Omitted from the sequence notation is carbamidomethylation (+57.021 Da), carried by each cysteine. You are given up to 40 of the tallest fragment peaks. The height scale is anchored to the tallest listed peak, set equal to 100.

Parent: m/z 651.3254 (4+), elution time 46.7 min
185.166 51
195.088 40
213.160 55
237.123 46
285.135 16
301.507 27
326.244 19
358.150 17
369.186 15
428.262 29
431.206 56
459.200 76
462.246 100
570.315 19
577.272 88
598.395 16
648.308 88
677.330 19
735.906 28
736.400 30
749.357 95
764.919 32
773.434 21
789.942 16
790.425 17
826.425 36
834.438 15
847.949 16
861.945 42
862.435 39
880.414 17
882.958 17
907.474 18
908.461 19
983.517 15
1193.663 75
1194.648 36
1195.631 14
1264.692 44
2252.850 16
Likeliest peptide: TYGHPIVLRPVSSEDAMTADWTR
P(correct): 0.90
Competing matches: n/a
PTMs: none; Molecular formula: C114H176N32O36S; Calculated mass: 2601.2646 Da; Cleavages seen: 7 of 22; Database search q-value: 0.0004; Species: Streptomyces peucetius; Measured neutral mass: 2601.272 Da; Stretches of unproven order: T1-H4, P5-D15, W21-R23
Interpreted peaks: y3 462.246; y4 577.272; y5 648.308; y6 749.357; b4 459.200; b15²⁺ 826.425; b16²⁺ 861.945; a2 237.123; a4 431.206; internal-IV-CO 185.166; internal-GH 195.088; internal-IV 213.160; internal-IVL 326.244; internal-YGH 358.150

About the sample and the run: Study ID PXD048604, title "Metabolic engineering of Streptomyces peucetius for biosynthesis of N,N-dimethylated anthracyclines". Taxonomy: Streptomyces peucetius subsp. caesius. Digestion was done with trypsin. Fragmentation: HCD; instrument: Q Exactive HF.